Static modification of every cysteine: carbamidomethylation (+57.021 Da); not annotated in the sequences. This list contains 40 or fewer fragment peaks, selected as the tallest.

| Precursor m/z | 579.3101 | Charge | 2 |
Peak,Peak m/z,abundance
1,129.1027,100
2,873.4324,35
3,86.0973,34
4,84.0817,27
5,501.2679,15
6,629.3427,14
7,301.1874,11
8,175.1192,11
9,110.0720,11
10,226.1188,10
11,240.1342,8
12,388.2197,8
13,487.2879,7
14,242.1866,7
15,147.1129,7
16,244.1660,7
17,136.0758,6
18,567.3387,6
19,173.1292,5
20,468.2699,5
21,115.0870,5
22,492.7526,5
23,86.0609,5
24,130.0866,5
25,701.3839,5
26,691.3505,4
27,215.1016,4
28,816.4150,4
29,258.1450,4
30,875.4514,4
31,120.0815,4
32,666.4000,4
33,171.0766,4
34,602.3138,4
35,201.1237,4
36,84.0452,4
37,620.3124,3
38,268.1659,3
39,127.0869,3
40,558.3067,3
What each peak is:
147.1129,y1
244.1660,y2
301.1874,y3
388.2197,y4
487.2879,y5
602.3138,y6
701.3839,y7
816.4150,y8
873.4324,y9
501.2679,y10++
130.0866,y1-NH3
492.7526,y10-NH3++
268.1659,b2-NH3
129.1027,a1
215.1016,int(DV)
84.0817,K-NH3 immonium
86.0973,L/I immonium
Leading candidate: [+43.0058]-LKGDVDVSGPK
Estimated probability: 0.99
PTMs: carbamylation on the N-terminus
Precursor mass error: -2.7 ppm
Bonds covered: 10 of 10
Observed mass: 1156.606 Da

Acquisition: Taxon: Homo sapiens. Conditions of this sample: material: lung tissue; clinical group: adjacent non-tumor lung; method: label-free LC-MS/MS, Q Exactive, basic reversed-phase fractionation; fraction: bRPLC fraction 03. The sample was digested using trypsin. The spectra were recorded with HCD fragmentation.